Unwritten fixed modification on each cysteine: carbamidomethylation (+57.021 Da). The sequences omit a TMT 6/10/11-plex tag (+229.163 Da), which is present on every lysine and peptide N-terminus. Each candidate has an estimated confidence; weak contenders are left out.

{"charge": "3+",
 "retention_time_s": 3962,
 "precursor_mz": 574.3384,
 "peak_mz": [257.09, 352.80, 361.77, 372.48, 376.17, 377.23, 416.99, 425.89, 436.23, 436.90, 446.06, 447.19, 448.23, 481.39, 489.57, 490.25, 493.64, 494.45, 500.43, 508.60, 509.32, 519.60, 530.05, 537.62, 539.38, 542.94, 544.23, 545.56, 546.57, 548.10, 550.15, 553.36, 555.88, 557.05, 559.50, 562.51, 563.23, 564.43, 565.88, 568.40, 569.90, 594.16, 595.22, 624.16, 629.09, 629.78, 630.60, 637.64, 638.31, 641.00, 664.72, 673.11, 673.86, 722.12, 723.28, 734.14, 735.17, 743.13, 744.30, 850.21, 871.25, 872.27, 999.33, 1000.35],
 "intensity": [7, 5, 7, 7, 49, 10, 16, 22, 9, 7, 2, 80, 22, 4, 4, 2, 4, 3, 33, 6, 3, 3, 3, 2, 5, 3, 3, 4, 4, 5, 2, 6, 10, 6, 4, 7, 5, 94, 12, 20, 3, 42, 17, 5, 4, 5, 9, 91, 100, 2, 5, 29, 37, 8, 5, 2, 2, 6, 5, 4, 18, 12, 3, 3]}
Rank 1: GLTELQQQFAK
Match probability: 99%
Competing matches: none
Modified residues: only the fixed ones; Monoisotopic mass: 1719.9925 Da; Precursor mass error: +0.5 ppm; Matched intensity: 64%; Bond coverage: 5 of 10; Source protein: Microtubule cross-linking factor 2 (Mtcl2, E1U8D0); Position in protein: 997-1007; Protein's organism: Mus musculus; Order not fixed by the main ion series: G1-Q6
Fragment ions: 376.17 (y1), 377.23 (y1 isotope), 425.89 (y5^2+), 436.23 (b6^2+), 447.19 (y2), 448.23 (y2 isotope), 500.43 (b7^2+), 564.43 (b8^2+), 568.40 (precursor-18^3+), 594.16 (y3), 595.22 (y3 isotope), 638.31 (b9^2+), 673.86 (b10^2+), 722.12 (y4), 723.28 (y4 isotope), 850.21 (y5), 871.25 (b6), 872.27 (b6 isotope), 999.33 (b7)

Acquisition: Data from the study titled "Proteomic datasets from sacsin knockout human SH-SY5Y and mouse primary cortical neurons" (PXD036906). Sample species: Mus musculus. Cleaved with trypsin. Note that fragmentation was by CID. Low-resolution MS/MS; allow 0.5 m/z on fragment masses.